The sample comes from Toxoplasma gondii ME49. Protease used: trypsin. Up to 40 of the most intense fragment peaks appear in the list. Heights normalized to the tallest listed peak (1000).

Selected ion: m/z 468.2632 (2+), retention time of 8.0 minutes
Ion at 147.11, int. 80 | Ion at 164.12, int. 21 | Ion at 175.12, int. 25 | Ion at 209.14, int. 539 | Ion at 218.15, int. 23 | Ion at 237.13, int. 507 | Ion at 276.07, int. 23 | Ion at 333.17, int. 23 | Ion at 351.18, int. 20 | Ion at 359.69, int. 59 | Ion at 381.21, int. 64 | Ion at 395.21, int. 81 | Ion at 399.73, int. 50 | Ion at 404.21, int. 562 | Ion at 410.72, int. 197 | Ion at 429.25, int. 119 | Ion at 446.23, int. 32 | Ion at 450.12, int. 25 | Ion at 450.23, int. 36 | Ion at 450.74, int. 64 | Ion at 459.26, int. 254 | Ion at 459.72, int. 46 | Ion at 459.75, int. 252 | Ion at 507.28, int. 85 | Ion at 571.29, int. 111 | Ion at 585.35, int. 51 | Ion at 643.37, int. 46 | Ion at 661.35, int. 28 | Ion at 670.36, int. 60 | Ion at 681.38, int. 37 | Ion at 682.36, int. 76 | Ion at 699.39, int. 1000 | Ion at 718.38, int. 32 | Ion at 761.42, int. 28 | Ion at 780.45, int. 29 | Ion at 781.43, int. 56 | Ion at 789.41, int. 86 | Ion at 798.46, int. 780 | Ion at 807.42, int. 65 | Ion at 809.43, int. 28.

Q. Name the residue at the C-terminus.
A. Lysine, K.

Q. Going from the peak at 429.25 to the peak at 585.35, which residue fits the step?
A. The observed gap, 156.10, agrees with the residue mass of arginine (R), 156.10.

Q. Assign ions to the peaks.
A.
| m/z | ion |
|---|---|
| 147.11 | y_1 |
| 209.14 | a_2 |
| 218.15 | y_2 |
| 237.13 | b_2 |
| 333.17 | b_3-18 |
| 351.18 | b_3 |
| 359.69 | b_7^2 |
| 395.21 | b_8^2 |
| 399.73 | y_8^2 |
| 429.25 | y_5 |
| 459.26 | prec-18^2 |
| 459.75 | prec-17^2 |
| 507.28 | b_4 |
| 585.35 | y_6 |
| 661.35 | b_6 |
| 682.36 | y_7-17 |
| 699.39 | y_7 |
| 718.38 | b_7 |
| 761.42 | a_8 |
| 781.43 | y_8-17 |
| 789.41 | b_8 |
| 798.46 | y_8 |

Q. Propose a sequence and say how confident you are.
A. HVNRPGGAK (0.99)

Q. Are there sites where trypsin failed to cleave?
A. No.